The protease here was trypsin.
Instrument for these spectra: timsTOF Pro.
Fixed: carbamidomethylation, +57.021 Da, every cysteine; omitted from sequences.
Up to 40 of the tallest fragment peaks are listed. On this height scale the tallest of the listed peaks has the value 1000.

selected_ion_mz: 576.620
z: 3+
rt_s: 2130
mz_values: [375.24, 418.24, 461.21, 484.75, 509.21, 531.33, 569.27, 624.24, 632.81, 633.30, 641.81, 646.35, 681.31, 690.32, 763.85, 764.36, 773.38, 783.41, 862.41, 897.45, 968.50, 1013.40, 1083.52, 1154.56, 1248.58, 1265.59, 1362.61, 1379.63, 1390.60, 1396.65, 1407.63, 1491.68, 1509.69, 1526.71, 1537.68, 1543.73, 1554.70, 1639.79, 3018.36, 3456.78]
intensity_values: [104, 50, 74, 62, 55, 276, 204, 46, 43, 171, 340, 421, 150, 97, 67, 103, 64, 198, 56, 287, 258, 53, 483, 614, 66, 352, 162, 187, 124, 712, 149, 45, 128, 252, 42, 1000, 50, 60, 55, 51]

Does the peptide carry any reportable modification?
The answer is no.

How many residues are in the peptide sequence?
16 residues.

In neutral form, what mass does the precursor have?
In daltons, 1726.838, from (m/z − 1.00728) × 3.

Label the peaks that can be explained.
1543.73  y14
1396.65  y13
1154.56  y11
1083.52  y10
646.35  y6
1265.59  y12-NH3
641.81  y12^2+
897.45  y8
531.33  y5
968.50  y9
1526.71  y14-NH3
569.27  y11-NH3^2+
783.41  y7
1379.63  y13-NH3
633.30  y12-NH3^2+
690.32  y13-NH3^2+
461.21  FNQA internal
763.85  y14-NH3^2+
484.75  y9^2+
1639.79  y15-NH3
632.81  y12-H2O^2+

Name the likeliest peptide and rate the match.
AIFNQADANHDGVISR
Conf.: 0.99
Alternatives: none close

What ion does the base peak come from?
Assignment for m/z 1543.73: y14, i.e. the last 14 residues (FNQADANHDGVISR), charge 1+.